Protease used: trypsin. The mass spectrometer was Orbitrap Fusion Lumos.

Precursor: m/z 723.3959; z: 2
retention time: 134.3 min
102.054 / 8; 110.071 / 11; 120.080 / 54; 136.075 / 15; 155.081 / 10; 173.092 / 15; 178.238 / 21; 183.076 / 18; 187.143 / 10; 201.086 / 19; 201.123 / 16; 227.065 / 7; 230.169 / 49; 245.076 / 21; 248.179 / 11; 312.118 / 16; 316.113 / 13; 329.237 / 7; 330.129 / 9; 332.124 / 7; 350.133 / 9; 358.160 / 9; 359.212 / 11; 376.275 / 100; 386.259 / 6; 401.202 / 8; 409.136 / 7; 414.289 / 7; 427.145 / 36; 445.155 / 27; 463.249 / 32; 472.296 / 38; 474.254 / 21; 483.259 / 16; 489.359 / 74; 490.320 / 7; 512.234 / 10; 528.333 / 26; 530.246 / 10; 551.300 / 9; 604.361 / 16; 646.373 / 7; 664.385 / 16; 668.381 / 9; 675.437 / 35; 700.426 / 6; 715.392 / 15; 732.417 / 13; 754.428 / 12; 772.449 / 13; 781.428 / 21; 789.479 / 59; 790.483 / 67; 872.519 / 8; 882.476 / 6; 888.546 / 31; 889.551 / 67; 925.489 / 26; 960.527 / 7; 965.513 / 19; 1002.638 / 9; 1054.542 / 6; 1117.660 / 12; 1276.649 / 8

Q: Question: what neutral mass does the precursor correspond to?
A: Mass (neutral) 1444.777 Da, computed as (m/z − 1.00728) × 2.

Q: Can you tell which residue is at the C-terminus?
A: K, that is, lysine.

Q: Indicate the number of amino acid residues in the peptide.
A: The peptide is 10 residues long.

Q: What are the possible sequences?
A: EAEDIVNWLK[TMT6plex] [confident]

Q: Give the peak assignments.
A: y1 at 376.275; y2 at 489.359; y4 at 789.479; cleaved tag at 230.169; b4-H2O at 427.145; y3 at 675.437; y5 at 888.546; b4 at 445.155; b2 at 201.086; b2-H2O at 183.076; b3-H2O at 312.118; a2 at 173.092; internal AED at 316.113; y4-NH3 at 772.449; internal EDI at 358.160; b3 at 330.129; a1 at 102.054

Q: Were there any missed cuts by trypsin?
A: Missed sites: 0.

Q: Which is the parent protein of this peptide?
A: Protein disulfide-isomerase (P4HB, A0ABI7YP54), residues 123 to 132.

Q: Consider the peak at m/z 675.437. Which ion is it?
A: Identity of m/z 675.437: y3 - the last 3 residues (WLK), charge 1+.

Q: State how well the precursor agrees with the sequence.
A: The calculated m/z equals 723.3955; accordingly, the error equals +0.5 ppm.